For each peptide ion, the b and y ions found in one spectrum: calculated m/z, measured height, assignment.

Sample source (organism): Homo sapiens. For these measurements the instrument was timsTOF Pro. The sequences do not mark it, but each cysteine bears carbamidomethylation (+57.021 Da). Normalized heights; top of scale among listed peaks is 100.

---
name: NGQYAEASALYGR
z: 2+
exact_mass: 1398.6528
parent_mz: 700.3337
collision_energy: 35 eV
data:
- [579.325, 100, "y5"]
- [666.357, 76, "y6"]
- [1100.537, 71, "y10"]
- [508.288, 56, "y4"]
- [300.130, 45, "b3"]
- [463.194, 44, "b4"]
- [866.437, 42, "y8"]
- [937.474, 38, "y9"]
- [737.394, 28, "y7"]
- [395.204, 25, "y3"]
- [534.231, 20, "b5"]

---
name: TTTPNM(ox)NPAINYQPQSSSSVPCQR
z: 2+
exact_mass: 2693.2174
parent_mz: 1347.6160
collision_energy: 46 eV
data:
- [1334.604, 100, "b12"]
- [560.261, 92, "y4"]
- [659.329, 63, "y5"]
- [1007.457, 63, "y9"]
- [662.281, 61, "b6"]
- [746.361, 61, "y6"]
- [833.393, 59, "y7"]
- [515.246, 34, "b5"]
- [1462.663, 30, "b13"]
- [1171.541, 28, "b11"]
- [1057.498, 14, "b10"]
- [1232.569, 14, "y11"]
- [776.324, 13, "b7"]

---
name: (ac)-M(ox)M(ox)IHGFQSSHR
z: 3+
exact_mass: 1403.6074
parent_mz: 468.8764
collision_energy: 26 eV
data:
- [486.242, 100, "y4"]
- [478.228, 61, "y8++"]
- [243.625, 51, "y4++"]
- [614.300, 41, "y5"]
- [818.390, 40, "y7"]
- [307.654, 38, "y5++"]
- [381.188, 33, "y6++"]
- [409.699, 32, "y7++"]
- [399.210, 31, "y3"]
- [534.770, 31, "y9++"]
- [608.288, 28, "y10++"]
- [791.321, 28, "b6"]
- [955.449, 28, "y8"]
- [294.119, 21, "b4++"]
- [312.178, 21, "y2"]
- [337.089, 19, "b2"]
- [587.232, 10, "b4"]
- [644.253, 9, "b5"]
- [761.369, 9, "y6"]

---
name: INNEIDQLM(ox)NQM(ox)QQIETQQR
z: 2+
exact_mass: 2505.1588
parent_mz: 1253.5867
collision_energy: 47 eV
data:
- [1087.509, 100, "b9"]
- [661.326, 93, "y5"]
- [827.389, 83, "b7"]
- [532.284, 80, "y4"]
- [303.178, 76, "y2"]
- [342.177, 62, "b3"]
- [1201.552, 61, "b10"]
- [431.236, 52, "y3"]
- [774.410, 48, "y6"]
- [1476.646, 32, "b12"]
- [584.304, 30, "b5"]
- [1030.528, 20, "y8"]
- [902.469, 18, "y7"]
- [1177.563, 18, "y9"]